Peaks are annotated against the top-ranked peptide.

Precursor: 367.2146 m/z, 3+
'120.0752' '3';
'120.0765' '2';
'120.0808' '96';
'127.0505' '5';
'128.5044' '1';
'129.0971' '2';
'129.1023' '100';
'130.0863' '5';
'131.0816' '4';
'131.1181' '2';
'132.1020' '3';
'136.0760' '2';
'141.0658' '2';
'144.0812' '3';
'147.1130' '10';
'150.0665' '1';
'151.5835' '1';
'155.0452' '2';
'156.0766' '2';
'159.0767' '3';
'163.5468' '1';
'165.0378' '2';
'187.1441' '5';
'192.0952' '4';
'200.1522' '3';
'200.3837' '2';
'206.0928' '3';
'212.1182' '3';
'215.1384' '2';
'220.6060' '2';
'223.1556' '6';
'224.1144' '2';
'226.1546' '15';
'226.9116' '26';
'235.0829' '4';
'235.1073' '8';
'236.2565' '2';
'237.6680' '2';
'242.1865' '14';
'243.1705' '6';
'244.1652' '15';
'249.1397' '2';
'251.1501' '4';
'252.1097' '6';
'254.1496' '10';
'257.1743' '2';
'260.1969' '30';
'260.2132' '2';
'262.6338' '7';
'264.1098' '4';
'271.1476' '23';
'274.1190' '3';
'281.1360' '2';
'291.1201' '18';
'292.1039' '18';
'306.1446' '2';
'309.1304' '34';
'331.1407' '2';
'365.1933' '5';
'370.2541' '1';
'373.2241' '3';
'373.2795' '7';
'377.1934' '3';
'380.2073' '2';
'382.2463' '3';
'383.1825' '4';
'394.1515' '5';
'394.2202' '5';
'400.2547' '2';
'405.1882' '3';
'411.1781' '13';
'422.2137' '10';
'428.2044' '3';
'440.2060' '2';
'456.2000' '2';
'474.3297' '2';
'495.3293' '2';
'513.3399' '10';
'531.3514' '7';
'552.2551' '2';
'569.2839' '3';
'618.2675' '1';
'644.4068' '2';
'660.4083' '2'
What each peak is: [(132.1020, "y1 +L"), (260.1969, "y2 +K"), (373.2795, "y3 +L"), (187.1441, "y3^2"), (474.3297, "y4 +T"), (237.6680, "y4^2"), (531.3514, "y5 +G"), (309.1304, "b3 +GNH"), (422.2137, "b4 +L"), (569.2839, "b5 +F"), (242.1865, "y2-H2O"), (243.1705, "y2-NH3"), (513.3399, "y5-H2O"), (257.1743, "y5-H2O^2"), (660.4083, "y6-H2O"), (155.0452, "b2-NH3"), (291.1201, "b3-H2O"), (292.1039, "b3-NH3"), (405.1882, "b4-NH3"), (552.2551, "b5-NH3"), (281.1360, "a3"), (394.2202, "a4"), (131.0816, "GT-CO internal"), (141.0658, "GT-H2O internal"), (159.0767, "GT internal"), (215.1384, "TL internal"), (223.1556, "HL-CO internal"), (224.1144, "NH-CO internal"), (251.1501, "HL internal"), (252.1097, "NH internal"), (306.1446, "FGT internal"), (365.1933, "NHL internal"), (400.2547, "GTLK internal"), (120.0808, "immonium F")]
Assignment: GNHLFGTLKL [very strong]
Precursor mass error: +3.1 ppm
Share of listed intensity explained: 50%
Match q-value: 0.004
Observed mass: 1098.622 Da
Order not fixed by the main ion series: G1-H3

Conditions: Species of origin: Doryteuthis pealeii. The protease here was trypsin. The instrument was Orbitrap Exploris 480, and the fragmentation method was HCD.